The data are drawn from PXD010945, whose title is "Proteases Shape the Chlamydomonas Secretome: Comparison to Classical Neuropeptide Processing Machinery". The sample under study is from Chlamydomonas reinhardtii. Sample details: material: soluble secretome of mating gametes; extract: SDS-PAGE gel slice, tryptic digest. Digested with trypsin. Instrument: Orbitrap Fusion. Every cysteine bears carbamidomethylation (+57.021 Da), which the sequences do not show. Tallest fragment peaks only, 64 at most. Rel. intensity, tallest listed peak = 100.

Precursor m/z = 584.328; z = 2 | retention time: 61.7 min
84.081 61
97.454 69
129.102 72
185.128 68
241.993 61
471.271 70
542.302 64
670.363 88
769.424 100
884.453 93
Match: LAVDVQAPAGAR
Est. probability: 0.99
PTMs: none
Formula: C50H86N16O16
Calculated monoisotopic mass: 1166.6408 Da
Intensity explained: 65%
Bond coverage: 6 of 11
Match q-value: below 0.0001
Measured neutral mass: 1166.641 Da
Order not fixed by the main ion series: L1-A2, P8-R12
Labelled peaks:
  471.27 y5
  542.30 y6
  670.36 y7
  769.42 y8
  884.45 y9
  185.13 b2